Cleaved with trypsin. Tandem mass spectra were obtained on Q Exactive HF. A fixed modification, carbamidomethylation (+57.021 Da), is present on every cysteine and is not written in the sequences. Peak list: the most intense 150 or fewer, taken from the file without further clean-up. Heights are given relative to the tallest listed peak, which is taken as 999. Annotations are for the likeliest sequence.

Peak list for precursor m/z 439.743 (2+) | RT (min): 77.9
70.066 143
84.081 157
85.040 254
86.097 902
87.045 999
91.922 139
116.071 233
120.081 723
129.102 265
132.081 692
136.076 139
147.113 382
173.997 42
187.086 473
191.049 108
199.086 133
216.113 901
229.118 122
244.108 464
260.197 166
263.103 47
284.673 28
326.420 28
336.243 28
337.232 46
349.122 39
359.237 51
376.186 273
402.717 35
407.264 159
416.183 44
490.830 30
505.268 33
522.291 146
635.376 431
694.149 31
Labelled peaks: y1 147.113; y2 260.197; y3 407.264; y4 522.291; y5 635.376; b2 244.108; y1-H2O 129.102; y4-NH3 505.268; y6-NH3²⁺ 402.717; a2 216.113; internal LD 229.118; internal DF 263.103; internal LDF 376.186; imm(K-NH3) 84.081; imm(L/I) 86.097; imm(F) 120.081
Top hit: GWLDFLK 0.99
Modified residues: none; Formula: C44H63N9O10; Calculated mass: 877.4698 Da; Explained intensity: 59%; Cleavages seen: 5 of 6; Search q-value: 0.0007; Measured neutral mass: 877.471 Da